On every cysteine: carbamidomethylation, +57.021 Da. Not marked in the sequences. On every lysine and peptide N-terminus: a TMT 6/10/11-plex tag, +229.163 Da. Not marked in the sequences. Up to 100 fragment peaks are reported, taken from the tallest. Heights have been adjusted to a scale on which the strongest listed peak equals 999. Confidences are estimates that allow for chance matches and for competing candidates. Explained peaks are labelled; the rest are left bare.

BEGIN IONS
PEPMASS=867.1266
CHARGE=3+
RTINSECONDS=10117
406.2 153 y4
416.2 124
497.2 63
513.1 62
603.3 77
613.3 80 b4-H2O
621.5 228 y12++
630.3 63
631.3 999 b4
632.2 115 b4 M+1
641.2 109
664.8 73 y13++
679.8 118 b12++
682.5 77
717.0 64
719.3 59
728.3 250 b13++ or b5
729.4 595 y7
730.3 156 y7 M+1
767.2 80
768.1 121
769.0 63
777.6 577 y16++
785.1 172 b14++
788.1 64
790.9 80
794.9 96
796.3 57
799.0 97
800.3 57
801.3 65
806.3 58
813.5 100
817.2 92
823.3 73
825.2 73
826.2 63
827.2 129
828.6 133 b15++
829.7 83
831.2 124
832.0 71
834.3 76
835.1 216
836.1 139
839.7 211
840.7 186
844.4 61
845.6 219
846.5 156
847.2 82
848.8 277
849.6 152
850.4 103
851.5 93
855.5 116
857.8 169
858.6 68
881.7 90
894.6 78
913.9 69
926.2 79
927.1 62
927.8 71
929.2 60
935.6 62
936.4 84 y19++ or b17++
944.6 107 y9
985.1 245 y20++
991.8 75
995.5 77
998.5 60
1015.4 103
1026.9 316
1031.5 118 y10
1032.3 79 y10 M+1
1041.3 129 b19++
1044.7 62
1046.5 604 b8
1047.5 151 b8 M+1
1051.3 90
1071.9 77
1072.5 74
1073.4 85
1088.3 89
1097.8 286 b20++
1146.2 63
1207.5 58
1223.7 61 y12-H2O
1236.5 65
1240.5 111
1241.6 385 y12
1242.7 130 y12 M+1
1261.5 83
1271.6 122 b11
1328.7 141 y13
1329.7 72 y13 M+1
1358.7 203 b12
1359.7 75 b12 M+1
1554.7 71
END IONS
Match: SQSVPGAW[Trp->Kynurenin]PGASPLSSQPLLGSSR
Confidence: 0.80

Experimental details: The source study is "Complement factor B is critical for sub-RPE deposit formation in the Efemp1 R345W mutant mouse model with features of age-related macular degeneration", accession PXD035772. Organism: Mus musculus. Protein digestion was performed with trypsin. Instrument: Orbitrap Fusion Lumos, CID. Fragments were measured at unit resolution, so match them within 0.5 m/z.